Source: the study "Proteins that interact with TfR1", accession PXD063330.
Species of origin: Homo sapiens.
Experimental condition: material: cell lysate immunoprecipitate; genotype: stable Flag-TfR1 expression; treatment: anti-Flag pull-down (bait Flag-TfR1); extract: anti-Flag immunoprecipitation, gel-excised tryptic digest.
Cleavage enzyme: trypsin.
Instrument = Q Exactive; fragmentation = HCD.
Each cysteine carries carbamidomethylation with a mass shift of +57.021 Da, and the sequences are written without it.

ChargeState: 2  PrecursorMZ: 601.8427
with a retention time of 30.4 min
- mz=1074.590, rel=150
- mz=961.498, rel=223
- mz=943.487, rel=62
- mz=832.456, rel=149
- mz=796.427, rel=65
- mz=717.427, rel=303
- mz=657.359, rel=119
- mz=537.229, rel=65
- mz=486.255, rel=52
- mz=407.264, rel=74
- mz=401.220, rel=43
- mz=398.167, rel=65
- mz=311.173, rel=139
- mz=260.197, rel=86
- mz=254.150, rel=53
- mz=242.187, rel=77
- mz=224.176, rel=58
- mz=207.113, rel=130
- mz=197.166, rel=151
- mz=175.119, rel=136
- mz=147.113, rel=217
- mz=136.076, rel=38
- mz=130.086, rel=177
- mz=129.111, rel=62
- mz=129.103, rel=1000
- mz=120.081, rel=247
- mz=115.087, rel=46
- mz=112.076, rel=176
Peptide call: KLEDGPK[Formyl]FLK, probability 85%; another sequence or form, probability 15%
Mods: formylation on K7
Chemical formula: C56H91N13O16
Precursor error: +0.1 ppm
Explained intensity: 76%
Bonds covered: 7 of 9
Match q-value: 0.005
Measured neutral mass: 1201.671 Da
What each peak is: 120.081: immonium F | 129.103: y1-H2O | 130.086: y1-NH3 | 147.113: y1 | 224.176: b2-H2O | 242.187: b2 | 254.150: int. PK[Formyl] | 260.197: y2 | 311.173: int. GPK[Formyl] | 401.220: int. PK[Formyl]F | 407.264: y3 | 486.255: b4 | 717.427: y6 | 796.427: b7 | 832.456: y7 | 943.487: b8 | 961.498: y8 | 1074.590: y9